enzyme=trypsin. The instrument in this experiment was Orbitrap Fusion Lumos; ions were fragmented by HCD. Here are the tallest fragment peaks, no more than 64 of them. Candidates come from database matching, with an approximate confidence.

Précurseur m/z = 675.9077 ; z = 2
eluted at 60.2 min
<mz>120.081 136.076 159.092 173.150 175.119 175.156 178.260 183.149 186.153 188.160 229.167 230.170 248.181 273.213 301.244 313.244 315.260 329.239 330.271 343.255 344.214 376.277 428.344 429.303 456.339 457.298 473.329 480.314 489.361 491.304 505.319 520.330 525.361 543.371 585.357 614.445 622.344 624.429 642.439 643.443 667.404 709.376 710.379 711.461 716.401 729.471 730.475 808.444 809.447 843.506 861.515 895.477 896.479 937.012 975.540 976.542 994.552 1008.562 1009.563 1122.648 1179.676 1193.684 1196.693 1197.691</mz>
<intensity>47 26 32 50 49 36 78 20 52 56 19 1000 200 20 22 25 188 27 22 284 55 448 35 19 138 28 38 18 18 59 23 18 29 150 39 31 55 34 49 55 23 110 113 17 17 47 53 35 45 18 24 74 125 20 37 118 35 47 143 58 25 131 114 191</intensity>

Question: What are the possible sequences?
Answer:
1. (tmt)-LLSVSMDK(tmt), 0.99

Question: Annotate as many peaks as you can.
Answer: 230.170: intact tag; 315.260: a1; 343.255: b1; 376.277: y1; 428.344: a2; 456.339: b2; 491.304: y2; 525.361: b3-H2O; 543.371: b3; 614.445: a4; 622.344: y3; 624.429: b4-H2O; 642.439: b4; 709.376: y4; 711.461: b5-H2O; 729.471: b5; 808.444: y5; 895.477: y6; 975.540: b7; 1008.562: y7

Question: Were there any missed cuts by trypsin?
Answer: No missed sites.

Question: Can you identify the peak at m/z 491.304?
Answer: That's y2 at m/z 491.304, in other words the last 2 residues (DK), charge 1+.